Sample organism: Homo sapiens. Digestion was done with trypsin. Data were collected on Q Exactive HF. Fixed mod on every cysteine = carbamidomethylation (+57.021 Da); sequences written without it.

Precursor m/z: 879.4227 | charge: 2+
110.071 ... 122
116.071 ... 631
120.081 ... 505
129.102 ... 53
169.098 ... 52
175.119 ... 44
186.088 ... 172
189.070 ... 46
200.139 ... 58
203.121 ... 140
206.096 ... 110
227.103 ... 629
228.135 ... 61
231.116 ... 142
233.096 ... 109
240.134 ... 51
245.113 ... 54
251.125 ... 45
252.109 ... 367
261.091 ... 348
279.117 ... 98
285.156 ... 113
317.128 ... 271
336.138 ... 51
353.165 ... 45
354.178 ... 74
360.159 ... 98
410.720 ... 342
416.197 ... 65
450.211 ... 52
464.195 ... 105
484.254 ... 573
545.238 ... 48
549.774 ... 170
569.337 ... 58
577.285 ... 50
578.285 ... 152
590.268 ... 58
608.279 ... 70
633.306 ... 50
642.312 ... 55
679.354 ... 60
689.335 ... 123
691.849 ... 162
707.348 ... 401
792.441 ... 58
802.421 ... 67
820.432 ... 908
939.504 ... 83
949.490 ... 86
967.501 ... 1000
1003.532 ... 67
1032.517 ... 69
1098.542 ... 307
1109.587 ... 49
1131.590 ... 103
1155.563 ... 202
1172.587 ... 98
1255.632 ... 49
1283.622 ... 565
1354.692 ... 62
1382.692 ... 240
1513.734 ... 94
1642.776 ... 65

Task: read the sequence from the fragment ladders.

Converting the precursor at m/z 879.4227 (2+) to neutral mass gives 1756.831 Da.

Here is the b series, read from the N-terminus and starting from a proton (1.007):
b2 252.109: +251.102 = a gap, perhaps H + N
b4 450.211: +198.102 = a gap, perhaps P + T
b6 608.279: +158.068 = a gap, perhaps A + S, or G + T
b7 707.348: +99.069 = V
b8 820.432: +113.084 = L/I
b9 967.501: +147.069 = F
b10 1098.542: +131.041 = M
b11 1155.563: +57.021 = G
b12 1283.622: +128.059 = Q
b13 1382.692: +99.070 = V
b14 1513.734: +131.042 = M
b15 1642.776: +129.042 = E
Subtracting water and the last b ion from MH+: 97.05 = P

So far the sequence reads <gap 251.102><gap 198.102><gap 158.068>VLFMGQVMEP, with masses in place of the unread parts. Mass does not tell L from I, so L stands for either.

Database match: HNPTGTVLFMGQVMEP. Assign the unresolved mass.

Gap 251.102 -> HN (251.102)
Gap 198.102 -> PT (198.100)
Gap 158.068 -> GT (158.069)
Total: 1756.828 Da calculated, 1756.831 Da from the precursor.

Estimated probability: 0.99
Labelled peaks: 116.07 -> y1+, 245.11 -> y2+, 252.11 -> b2+, 450.21 -> b4+, 608.28 -> b6+, 707.35 -> b7+, 820.43 -> b8+, 410.72 -> b8++, 967.50 -> b9+, 484.25 -> b9++, 1098.54 -> b10+, 549.77 -> b10++, 1155.56 -> b11+, 578.29 -> b11++, 1283.62 -> b12+, 642.31 -> b12++, 1382.69 -> b13+, 691.85 -> b13++, 1513.73 -> b14+, 1642.78 -> b15+, 227.10 -> y2-H2O+, 590.27 -> b6-H2O+, 689.34 -> b7-H2O+, 802.42 -> b8-H2O+, 949.49 -> b9-H2O+, 633.31 -> b12-H2O++, 679.35 -> a7+, 792.44 -> a8+, 939.50 -> a9+, 1255.63 -> a12+, 1354.69 -> a13+, 186.09 -> int. GQ, 189.07 -> int. MG, 200.14 -> int. QV-CO, 203.12 -> int. VM-CO, 228.14 -> int. QV, 231.12 -> int. VM, 233.10 -> int. ME-CO, 261.09 -> int. ME, 279.12 -> int. FM, 285.16 -> int. GQV, 317.13 -> int. MGQ, 336.14 -> int. FMG, 360.16 -> int. VME, 416.20 -> int. MGQV, 464.20 -> int. FMGQ, 110.07 -> imm. H, 120.08 -> imm. F